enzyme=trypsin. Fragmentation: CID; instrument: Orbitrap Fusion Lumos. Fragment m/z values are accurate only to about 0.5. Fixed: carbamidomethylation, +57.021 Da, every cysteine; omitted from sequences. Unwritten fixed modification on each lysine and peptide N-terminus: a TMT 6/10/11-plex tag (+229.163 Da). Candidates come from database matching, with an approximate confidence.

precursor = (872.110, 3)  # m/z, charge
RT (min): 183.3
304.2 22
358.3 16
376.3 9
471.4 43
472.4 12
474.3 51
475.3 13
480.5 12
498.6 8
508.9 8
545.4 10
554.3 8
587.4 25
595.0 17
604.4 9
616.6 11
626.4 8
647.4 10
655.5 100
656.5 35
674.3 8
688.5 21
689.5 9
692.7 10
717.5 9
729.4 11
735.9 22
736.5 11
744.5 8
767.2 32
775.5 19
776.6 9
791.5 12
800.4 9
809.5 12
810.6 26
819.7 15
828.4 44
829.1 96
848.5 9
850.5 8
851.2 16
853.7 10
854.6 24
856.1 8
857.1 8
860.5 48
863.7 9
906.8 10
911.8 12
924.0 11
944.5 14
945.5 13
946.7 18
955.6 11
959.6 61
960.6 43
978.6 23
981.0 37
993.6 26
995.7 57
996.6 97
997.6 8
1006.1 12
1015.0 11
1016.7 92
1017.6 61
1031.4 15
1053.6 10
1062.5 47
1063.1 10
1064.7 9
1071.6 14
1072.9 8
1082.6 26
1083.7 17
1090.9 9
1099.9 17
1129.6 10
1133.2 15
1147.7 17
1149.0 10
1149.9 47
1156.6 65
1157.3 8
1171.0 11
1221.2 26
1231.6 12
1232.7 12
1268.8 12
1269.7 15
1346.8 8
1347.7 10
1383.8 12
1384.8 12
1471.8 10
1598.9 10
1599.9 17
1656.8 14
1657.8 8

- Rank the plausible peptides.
  QLPSPGWSWDSQGPSSTLGLER (very high)

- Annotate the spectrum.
  * 304.2 = y2
* 358.3 = b1
* 471.4 = b2
* 472.4 = b2 M+1
* 474.3 = y4
* 475.3 = y4 M+1
* 480.5 = y9^2
* 508.9 = y10^2
* 587.4 = y5
* 616.6 = y12^2
* 655.5 = b4
* 656.5 = b4 M+1
* 674.3 = y13^2
* 688.5 = y6
* 689.5 = y6 M+1
* 735.9 = b11^2
* 767.2 = y14^2
* 775.5 = y7
* 776.6 = y7 M+1
* 809.5 = b6
* 810.6 = y15^2
* 828.4 = b13^2
* 959.6 = y9
* 960.6 = y9 M+1
* 978.6 = b7-17
* 995.7 = b7
* 1016.7 = y10
* 1017.6 = y10 M+1
* 1064.7 = b8-18
* 1082.6 = b8
* 1083.7 = b8 M+1
* 1099.9 = b19^2
* 1231.6 = y12
* 1268.8 = b9
* 1346.8 = y13
* 1383.8 = b10
* 1384.8 = b10 M+1
* 1598.9 = b12

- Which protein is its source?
  Pseudouridylate synthase TRUB2, mitochondrial (TRUB2, O95900), residues 306 to 327.